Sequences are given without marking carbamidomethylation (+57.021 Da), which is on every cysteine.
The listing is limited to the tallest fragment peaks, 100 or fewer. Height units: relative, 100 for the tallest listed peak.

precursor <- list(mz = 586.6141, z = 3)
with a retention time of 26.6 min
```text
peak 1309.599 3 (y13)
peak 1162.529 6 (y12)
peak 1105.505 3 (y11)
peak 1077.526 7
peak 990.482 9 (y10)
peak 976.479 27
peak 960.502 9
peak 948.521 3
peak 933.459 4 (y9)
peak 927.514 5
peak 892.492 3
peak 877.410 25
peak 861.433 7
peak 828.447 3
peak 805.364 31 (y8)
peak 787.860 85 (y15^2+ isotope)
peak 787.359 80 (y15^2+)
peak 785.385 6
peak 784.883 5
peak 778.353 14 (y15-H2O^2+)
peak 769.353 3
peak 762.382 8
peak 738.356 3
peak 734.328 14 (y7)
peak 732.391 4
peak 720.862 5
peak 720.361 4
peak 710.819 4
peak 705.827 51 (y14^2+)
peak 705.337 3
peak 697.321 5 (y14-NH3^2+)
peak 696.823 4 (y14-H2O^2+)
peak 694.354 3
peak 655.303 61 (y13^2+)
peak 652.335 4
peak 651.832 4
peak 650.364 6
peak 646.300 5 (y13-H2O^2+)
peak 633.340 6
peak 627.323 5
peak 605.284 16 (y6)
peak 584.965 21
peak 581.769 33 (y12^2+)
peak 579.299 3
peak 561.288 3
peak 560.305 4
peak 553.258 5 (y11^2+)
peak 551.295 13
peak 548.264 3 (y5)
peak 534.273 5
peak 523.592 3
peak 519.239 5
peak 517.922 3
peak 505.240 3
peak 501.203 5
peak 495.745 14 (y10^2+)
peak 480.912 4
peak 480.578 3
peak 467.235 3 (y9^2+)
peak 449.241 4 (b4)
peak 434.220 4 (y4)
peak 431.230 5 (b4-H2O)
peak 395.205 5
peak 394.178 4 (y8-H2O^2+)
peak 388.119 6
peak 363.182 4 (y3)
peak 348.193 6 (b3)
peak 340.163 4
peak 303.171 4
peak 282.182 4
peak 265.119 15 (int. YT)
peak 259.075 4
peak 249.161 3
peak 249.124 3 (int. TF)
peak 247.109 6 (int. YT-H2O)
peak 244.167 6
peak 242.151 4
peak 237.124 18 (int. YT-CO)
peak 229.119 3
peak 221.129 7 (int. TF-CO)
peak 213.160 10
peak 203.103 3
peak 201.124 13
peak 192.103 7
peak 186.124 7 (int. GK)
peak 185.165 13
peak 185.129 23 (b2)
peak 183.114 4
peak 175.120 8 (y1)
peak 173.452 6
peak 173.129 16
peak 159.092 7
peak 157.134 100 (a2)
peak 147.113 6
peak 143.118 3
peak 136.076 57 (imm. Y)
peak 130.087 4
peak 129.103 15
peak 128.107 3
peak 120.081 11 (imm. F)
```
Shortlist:
* AIYTFGDGKAEGNAGMR: high
Precursor mass error: +0.1 ppm
Backbone bonds with an ion: 14 of 16
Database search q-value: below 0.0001
Precursor neutral mass: 1756.820 Da
Residues whose order the peaks leave open: A1-I2, G15-M16

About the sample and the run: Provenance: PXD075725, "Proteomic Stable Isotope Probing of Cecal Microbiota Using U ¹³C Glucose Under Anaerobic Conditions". The sample: organism: mouse cecal microbiota; treatment: 100% U-13C glucose labelling; medium: deoxygenated M9 medium with 0.3 g/L sodium thioglycolate; setting: anaerobic incubation. The peptides come from proteins digested with trypsin. Peptides were fragmented with HCD and the spectra were recorded on Orbitrap Fusion Lumos.